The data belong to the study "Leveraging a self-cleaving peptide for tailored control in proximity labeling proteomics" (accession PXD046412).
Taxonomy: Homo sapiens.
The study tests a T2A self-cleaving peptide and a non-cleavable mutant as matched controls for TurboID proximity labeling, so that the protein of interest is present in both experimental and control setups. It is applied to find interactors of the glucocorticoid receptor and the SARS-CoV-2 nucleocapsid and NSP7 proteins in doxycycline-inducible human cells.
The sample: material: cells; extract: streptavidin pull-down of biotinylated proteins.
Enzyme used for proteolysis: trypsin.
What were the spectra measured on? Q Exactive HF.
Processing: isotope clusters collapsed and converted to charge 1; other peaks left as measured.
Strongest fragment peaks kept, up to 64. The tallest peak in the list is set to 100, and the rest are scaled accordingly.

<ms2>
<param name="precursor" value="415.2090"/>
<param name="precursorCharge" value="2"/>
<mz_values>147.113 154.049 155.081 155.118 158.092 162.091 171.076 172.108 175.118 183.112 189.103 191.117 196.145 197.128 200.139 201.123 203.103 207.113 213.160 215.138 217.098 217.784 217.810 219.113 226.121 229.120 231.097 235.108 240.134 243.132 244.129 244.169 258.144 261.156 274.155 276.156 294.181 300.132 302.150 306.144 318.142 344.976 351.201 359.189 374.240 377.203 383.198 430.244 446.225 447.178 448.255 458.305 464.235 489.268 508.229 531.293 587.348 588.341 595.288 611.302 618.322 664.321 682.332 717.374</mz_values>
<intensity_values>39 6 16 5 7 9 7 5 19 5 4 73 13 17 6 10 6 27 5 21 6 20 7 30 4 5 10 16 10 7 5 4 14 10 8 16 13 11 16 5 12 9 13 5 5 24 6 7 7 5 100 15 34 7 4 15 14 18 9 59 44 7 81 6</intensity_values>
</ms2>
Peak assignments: 147.113 = y1; 276.156 = y2; 377.203 = y3; 464.235 = y4; 611.302 = y5; 219.113 = b2; 258.144 = y2-H2O; 359.189 = y3-H2O; 446.225 = y4-H2O; 191.117 = a2; 306.144 = internal-AFS
Hits:
1. FAFSTEK	confident
Chemical formula: C39H56N8O12; Monoisotopic mass: 828.4018 Da; Error: +2.0 ppm; Matched intensity: 30%; Bond coverage: 5 of 6; Organism: Homo sapiens; Measured neutral mass: 828.403 Da; Order taken from the database: F1-A2